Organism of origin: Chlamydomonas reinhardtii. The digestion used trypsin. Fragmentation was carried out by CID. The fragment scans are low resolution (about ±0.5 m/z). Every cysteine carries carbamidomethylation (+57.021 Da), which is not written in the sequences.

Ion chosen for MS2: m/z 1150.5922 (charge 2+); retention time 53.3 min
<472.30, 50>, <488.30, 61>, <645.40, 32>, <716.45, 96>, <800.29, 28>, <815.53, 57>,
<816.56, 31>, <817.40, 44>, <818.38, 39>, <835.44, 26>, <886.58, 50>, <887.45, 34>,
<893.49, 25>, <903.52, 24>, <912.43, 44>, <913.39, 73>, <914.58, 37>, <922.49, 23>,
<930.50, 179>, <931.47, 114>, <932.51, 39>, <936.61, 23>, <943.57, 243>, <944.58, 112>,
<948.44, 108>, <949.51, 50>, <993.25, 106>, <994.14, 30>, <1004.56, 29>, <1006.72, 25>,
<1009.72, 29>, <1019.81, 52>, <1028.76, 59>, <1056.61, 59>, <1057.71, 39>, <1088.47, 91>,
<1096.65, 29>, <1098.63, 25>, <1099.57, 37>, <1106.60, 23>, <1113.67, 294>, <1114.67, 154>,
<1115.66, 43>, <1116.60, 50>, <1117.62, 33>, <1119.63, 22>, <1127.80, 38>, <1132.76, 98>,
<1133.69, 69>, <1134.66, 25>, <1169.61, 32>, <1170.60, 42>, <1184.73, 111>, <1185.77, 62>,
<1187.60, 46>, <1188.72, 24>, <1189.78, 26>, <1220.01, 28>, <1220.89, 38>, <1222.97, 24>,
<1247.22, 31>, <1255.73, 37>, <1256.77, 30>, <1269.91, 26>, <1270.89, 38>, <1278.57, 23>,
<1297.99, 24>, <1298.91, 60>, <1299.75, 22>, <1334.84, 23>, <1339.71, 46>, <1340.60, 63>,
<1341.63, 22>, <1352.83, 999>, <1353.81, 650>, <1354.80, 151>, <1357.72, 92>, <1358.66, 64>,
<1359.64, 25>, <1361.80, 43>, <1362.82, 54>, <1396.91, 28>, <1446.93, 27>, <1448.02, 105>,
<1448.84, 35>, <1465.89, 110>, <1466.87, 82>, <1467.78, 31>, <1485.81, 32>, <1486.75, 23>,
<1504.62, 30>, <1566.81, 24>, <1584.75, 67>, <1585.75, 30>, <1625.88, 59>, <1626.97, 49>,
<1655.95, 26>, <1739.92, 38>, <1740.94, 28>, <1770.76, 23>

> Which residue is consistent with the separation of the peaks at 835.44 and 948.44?
The two peaks differ by 113.00; this matches leucine or isoleucine (L/I), residue mass 113.08.

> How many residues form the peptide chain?
Number of residues: 24.

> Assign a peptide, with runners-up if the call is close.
{"MLATGSNCLPAAGIGAVADQLAAK": "very strong"}

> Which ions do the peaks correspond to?
ion	m/z
y6+	645.40
y7+	716.45
y8+	815.53
y8+ isotope	816.56
b8-H2O+	817.40
b8+	835.44
y9+	886.58
y9+ isotope	887.45
b9-H2O+	930.50
y10+	943.57
y10+ isotope	944.58
b9+	948.44
b9+ isotope	949.51
y21++	993.25
y11+	1056.61
y11+ isotope	1057.71
a11+	1088.47
y12-NH3+	1096.65
b11-H2O+	1098.63
b11-NH3+	1099.57
y12+	1113.67
y12+ isotope	1114.67
b11+	1116.60
b11+ isotope	1117.62
b12-H2O+	1169.61
b12-NH3+	1170.60
y13+	1184.73
y13+ isotope	1185.77
b12+	1187.60
b12+ isotope	1188.72
y14+	1255.73
y14+ isotope	1256.77
y15-H2O+	1334.84
b14-H2O+	1339.71
b14-NH3+	1340.60
b14-NH3+ isotope	1341.63
y15+	1352.83
y15+ isotope	1353.81
b14+	1357.72
b14+ isotope	1358.66
y16+	1465.89
y16+ isotope	1466.87
b16+	1485.81
b16+ isotope	1486.75
b17-H2O+	1566.81
b17+	1584.75
b17+ isotope	1585.75
y17+	1625.88
y17+ isotope	1626.97
b18+	1655.95
y18+	1739.92
y18+ isotope	1740.94